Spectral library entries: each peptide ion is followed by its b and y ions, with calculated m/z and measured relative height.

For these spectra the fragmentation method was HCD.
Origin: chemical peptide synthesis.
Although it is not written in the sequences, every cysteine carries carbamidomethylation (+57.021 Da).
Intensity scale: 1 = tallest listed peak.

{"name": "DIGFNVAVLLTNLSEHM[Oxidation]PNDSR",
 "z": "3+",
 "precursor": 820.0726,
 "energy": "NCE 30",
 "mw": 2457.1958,
 "mz": [175.119, 229.118, 262.151, 286.140, 433.208, 547.251, 588.274, 601.267, 646.320, 658.288, 708.812, 717.357, 735.309, 765.354, 821.896, 871.431, 872.368, 906.949, 956.483, 1013.505, 1087.039, 1088.443, 1115.550, 1201.527, 1315.570, 1416.617, 1529.701, 1642.785],
 "h": [0.14, 0.42, 0.57, 0.49, 0.05, 0.05, 0.56, 0.04, 0.22, 0.06, 0.21, 0.05, 0.15, 0.30, 0.55, 0.50, 0.19, 1.00, 0.27, 0.45, 0.07, 0.27, 0.61, 0.07, 0.13, 0.17, 0.05, 0.07],
 "label": ["y1", "b2", "y2", "b3", "b4", "b5", "y5", "y10^2", "b6", "y11^2", "y12^2", "b7", "y6", "y13^2", "y14^2", "y15^2", "y7", "y16^2", "y17^2", "y18^2", "y19^2", "y9", "y20^2", "y10", "y11", "y12", "y13", "y14"]}

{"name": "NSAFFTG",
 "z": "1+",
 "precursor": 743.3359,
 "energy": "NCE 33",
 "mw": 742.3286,
 "mz": [177.087, 202.082, 273.119, 324.155, 420.188],
 "h": [0.09, 0.73, 1.00, 0.06, 0.19],
 "label": ["y2", "b2", "b3", "y3", "b4"]}

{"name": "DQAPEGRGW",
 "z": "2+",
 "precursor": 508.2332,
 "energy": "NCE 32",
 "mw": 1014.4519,
 "mz": [205.097, 244.093, 315.130, 351.172, 386.690, 475.241, 604.284, 701.337, 754.348, 772.374],
 "h": [0.09, 0.66, 0.11, 0.27, 0.02, 0.15, 0.12, 1.00, 0.02, 0.42],
 "label": ["y1", "b2", "b3", "y6^2", "y7^2", "y4", "y5", "y6", "b7", "y7"]}

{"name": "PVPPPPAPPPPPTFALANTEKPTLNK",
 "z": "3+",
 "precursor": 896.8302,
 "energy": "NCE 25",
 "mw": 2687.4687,
 "mz": [1017.057, 1149.628, 1198.155],
 "h": [1.00, 1.00, 1.00],
 "label": ["y19^2", "y22^2", "y23^2"]}

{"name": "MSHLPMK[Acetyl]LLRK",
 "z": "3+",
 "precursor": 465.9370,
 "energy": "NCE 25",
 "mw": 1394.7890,
 "mz": [147.113, 219.080, 265.195, 350.247, 356.139, 416.298, 434.214, 464.294, 469.223, 520.836, 529.382, 589.366, 625.349, 632.882, 699.488, 867.422, 927.581],
 "h": [0.10, 0.21, 0.04, 0.08, 0.20, 0.20, 0.13, 0.80, 0.18, 0.65, 0.39, 0.72, 0.04, 1.00, 0.14, 0.04, 0.32],
 "label": ["y1", "b2", "y4^2", "y5^2", "b3", "y3", "b7^2", "y7^2", "b4", "y8^2", "y4", "y9^2", "b10^2", "y10^2", "y5", "b7", "y7"]}

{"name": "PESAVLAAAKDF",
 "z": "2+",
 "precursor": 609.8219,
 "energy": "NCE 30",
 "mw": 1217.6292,
 "mz": [227.103, 281.113, 314.135, 385.172, 409.208, 480.245, 484.240, 527.282, 551.282, 597.324, 622.320, 668.361, 735.404, 739.398, 810.436, 834.472, 905.509, 992.541, 1121.584],
 "h": [1.00, 0.21, 0.53, 0.58, 0.50, 0.50, 0.69, 0.77, 0.44, 0.29, 0.51, 0.21, 0.71, 0.22, 0.17, 0.27, 0.24, 0.85, 0.27],
 "label": ["b2", "y2", "b3", "b4", "y3", "y4", "b5", "b11^2", "y5", "b6", "y6", "b7", "y7", "b8", "b9", "y8", "y9", "y10", "y11"]}

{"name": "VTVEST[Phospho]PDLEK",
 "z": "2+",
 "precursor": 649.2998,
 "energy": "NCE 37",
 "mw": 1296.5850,
 "mz": [147.113, 201.123, 276.155, 301.163, 389.239, 429.234, 504.266, 601.319, 869.365, 1097.476],
 "h": [0.24, 0.89, 0.08, 0.03, 0.24, 0.04, 0.05, 1.00, 0.08, 0.09],
 "label": ["y1", "b2", "y2", "y5^2", "y3", "b4", "y4", "y5", "y7", "y9"]}

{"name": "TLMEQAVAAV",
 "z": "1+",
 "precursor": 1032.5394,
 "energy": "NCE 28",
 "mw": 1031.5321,
 "mz": [215.139, 346.180, 475.222, 603.281, 674.318, 773.386, 844.423, 915.460],
 "h": [0.13, 0.10, 0.13, 0.18, 1.00, 0.50, 0.37, 0.20],
 "label": ["b2", "b3", "b4", "b5", "b6", "b7", "b8", "b9"]}

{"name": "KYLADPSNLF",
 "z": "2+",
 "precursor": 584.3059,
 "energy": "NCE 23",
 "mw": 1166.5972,
 "mz": [166.086, 279.170, 292.166, 393.213, 405.250, 445.224, 476.287, 501.766, 577.298, 591.314, 688.366, 692.325, 763.362, 775.398, 876.446, 889.441, 1002.525],
 "h": [0.44, 0.17, 0.03, 0.02, 0.09, 0.11, 0.15, 0.42, 0.21, 0.36, 0.01, 0.07, 0.03, 0.08, 0.01, 1.00, 0.58],
 "label": ["y1", "y2", "b2", "y3", "b3", "b8^2", "b4", "b9^2", "y5", "b5", "b6", "y6", "y7", "b7", "y8", "b8", "b9"]}

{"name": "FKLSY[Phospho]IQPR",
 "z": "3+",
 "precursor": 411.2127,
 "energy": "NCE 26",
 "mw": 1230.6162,
 "mz": [136.589, 175.119, 257.161, 272.172, 276.171, 360.162, 389.255, 400.230, 422.192, 476.287, 478.734, 513.314, 542.781, 719.316, 756.344, 832.400, 843.376, 956.460],
 "h": [0.08, 0.16, 0.02, 1.00, 0.06, 0.07, 0.07, 0.44, 0.02, 0.08, 0.04, 0.14, 0.20, 0.40, 0.03, 0.16, 0.05, 0.02],
 "label": ["y2^2", "y1", "y4^2", "y2", "b2", "b5^2", "b3", "y3", "y6^2", "b4", "y7^2", "y4", "y8^2", "b5", "y5", "b6", "y6", "y7"]}